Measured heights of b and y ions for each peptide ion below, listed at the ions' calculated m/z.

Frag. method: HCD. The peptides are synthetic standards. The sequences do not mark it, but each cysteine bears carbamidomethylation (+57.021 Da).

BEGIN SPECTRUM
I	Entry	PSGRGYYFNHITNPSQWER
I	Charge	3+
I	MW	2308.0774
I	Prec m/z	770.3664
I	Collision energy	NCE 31
Product m/z      height  annotation
===================================
   1179.533           8       b(10)
   1130.559          27        y(9)
   1042.474          55        b(9)
   1017.475         100        y(8)
   1003.469           6     b(17)++
    928.431          13        b(8)
    916.427          25        y(7)
    802.384          48        y(6)
    754.357          13     b(13)++
    705.331           8        y(5)
    697.336          10     b(12)++
    646.812          16     b(11)++
    634.313           6     y(10)++
    590.270          74     b(10)++
    521.741           6      b(9)++
    490.241           7        y(3)
    185.092           6        b(2)
    175.119          26        y(1)
END SPECTRUM

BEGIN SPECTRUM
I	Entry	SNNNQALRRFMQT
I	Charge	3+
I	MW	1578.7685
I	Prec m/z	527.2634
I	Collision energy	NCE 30
Product m/z      height  annotation
===================================
    746.875          22     y(12)++
    730.862           9     b(12)++
    689.854         100     y(11)++
    682.334           4        y(5)
    666.833           4     b(11)++
    632.833          34     y(10)++
    575.811          12      y(9)++
    527.779           8      b(9)++
    511.782          13      y(8)++
    476.263           3      y(7)++
    419.721           2      y(6)++
    248.124           1        y(2)
    202.082          20        b(2)
    120.066          22        y(1)
END SPECTRUM

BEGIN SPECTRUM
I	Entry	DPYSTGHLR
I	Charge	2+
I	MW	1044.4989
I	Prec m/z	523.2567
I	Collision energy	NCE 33
Product m/z      height  annotation
===================================
    930.479           1        y(8)
    833.426          58        y(7)
    758.310           1        b(7)
    670.363         100        y(6)
    621.251           1        b(6)
    583.331          38        y(5)
    564.230           1        b(5)
    482.283          22        y(4)
    465.743          31      y(8)++
    463.182           4        b(4)
    425.262           4        y(3)
    417.217           8      y(7)++
    376.150          11        b(3)
    335.685           5      y(6)++
    292.169           3      y(5)++
    288.203           5        y(2)
    241.645           1      y(4)++
    213.087          26        b(2)
    175.119          10        y(1)
END SPECTRUM

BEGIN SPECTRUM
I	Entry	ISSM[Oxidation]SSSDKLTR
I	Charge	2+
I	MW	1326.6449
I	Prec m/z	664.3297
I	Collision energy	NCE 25
Product m/z      height  annotation
===================================
   1214.568           4       y(11)
   1153.541           5       b(11)
   1127.536          11       y(10)
   1052.493           7       b(10)
   1040.504           7        y(9)
    939.409           3        b(9)
    893.469          24        y(8)
    811.314           9        b(8)
    806.437          16        y(7)
    719.405           9        y(6)
    607.788         100     y(11)++
    564.272          97     y(10)++
    522.223           3        b(5)
    520.756          19      y(9)++
    517.346          18        y(4)
    447.238           2      y(8)++
    435.191           6        b(4)
    389.251           6        y(3)
    288.155           3        b(3)
    276.167           7        y(2)
    201.123           8        b(2)
    175.119           9        y(1)
END SPECTRUM

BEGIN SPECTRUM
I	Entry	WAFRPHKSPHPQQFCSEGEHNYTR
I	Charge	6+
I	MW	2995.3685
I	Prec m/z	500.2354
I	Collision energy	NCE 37
Product m/z      height  annotation
===================================
    876.396          28        y(7)
    819.374          12        y(6)
    799.410          10     b(13)++
    795.405          11        b(6)
    735.381          22     b(12)++
    690.332          40        y(5)
    671.352          11     b(11)++
    622.825          43     b(10)++
    561.293          16        b(4)
    553.273         100        y(4)
    546.739          43      y(9)++
    533.276          13    b(13)+++
    503.223           8      y(8)++
    490.590          27    b(12)+++
    462.254           9      b(7)++
    447.904          16    b(11)+++
    439.230          34        y(3)
    438.702          78      y(7)++
    418.172           7    y(10)+++
    410.191           8      y(6)++
    345.670          65      y(5)++
    276.167          22        y(2)
    258.124           6        b(2)
    175.119          37        y(1)
END SPECTRUM

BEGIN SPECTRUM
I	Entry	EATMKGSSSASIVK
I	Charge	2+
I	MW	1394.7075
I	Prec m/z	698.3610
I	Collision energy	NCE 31
Product m/z      height  annotation
===================================
   1150.541          13       b(12)
   1094.587          11       y(11)
   1037.457          23       b(11)
    963.547          39       y(10)
    835.452         100        y(9)
    778.430          12        y(8)
    691.398          10        y(7)
    633.840          18     y(13)++
    598.321          33     y(12)++
    547.797          18     y(11)++
    482.277          31     y(10)++
    446.297           8        y(4)
    433.175           9        b(4)
    302.135          34        b(3)
    246.181          43        y(2)
    201.087           9        b(2)
    147.113          39        y(1)
END SPECTRUM

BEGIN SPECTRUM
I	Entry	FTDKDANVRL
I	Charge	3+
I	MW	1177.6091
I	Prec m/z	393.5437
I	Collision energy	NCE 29
Product m/z      height  annotation
===================================
    930.500           2        y(8)
    815.473          14        y(7)
    792.352           1        b(7)
    687.378          93        y(6)
    678.309           4        b(6)
    607.272           4        b(5)
    572.352          46        y(5)
    516.278         100      y(9)++
    501.314          24        y(4)
    465.754          51      y(8)++
    408.240          57      y(7)++
    387.271          25        y(3)
    364.150           1        b(3)
    339.658           1      b(6)++
    304.140           1      b(5)++
    288.203          13        y(2)
    249.123           6        b(2)
    132.102           3        y(1)
END SPECTRUM

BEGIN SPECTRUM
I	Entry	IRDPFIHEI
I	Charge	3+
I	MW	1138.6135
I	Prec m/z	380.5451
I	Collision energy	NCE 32
Product m/z      height  annotation
===================================
    742.425          10        b(6)
    658.356           4        y(5)
    629.341          27        b(5)
    513.772           4      y(8)++
    511.287          18        y(4)
    482.272          35        b(4)
    398.203          53        y(3)
    385.219         100        b(3)
    270.192          10        b(2)
    193.113          20      b(3)++
    135.600           3      b(2)++
    132.102          16        y(1)
END SPECTRUM

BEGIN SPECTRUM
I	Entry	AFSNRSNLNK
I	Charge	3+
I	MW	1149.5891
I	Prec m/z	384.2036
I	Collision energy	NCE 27
Product m/z      height  annotation
===================================
    540.283          31      y(9)++
    466.749         100      y(8)++
    423.233           4      y(7)++
    389.186           4      b(7)++
    366.212           3      y(6)++
    261.156          13        y(2)
    219.113          13        b(2)
    147.113          36        y(1)
END SPECTRUM

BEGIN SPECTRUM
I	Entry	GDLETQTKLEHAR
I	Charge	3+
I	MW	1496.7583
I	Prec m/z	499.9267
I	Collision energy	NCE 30
Product m/z      height  annotation
===================================
   1083.591           1        y(9)
    982.543           4        y(8)
    854.484          19        y(7)
    753.437           9        y(6)
    663.362          50     y(11)++
    625.342          24        y(5)
    606.820          85     y(10)++
    542.299         100      y(9)++
    512.258          15        y(4)
    491.775           8      y(8)++
    427.746          10      y(7)++
    415.182           1        b(4)
    383.215          13        y(3)
    377.222           3      y(6)++
    286.140          10        b(3)
    246.156           5        y(2)
    192.111           2      y(3)++
    175.119           6        y(1)
    173.056          13        b(2)
END SPECTRUM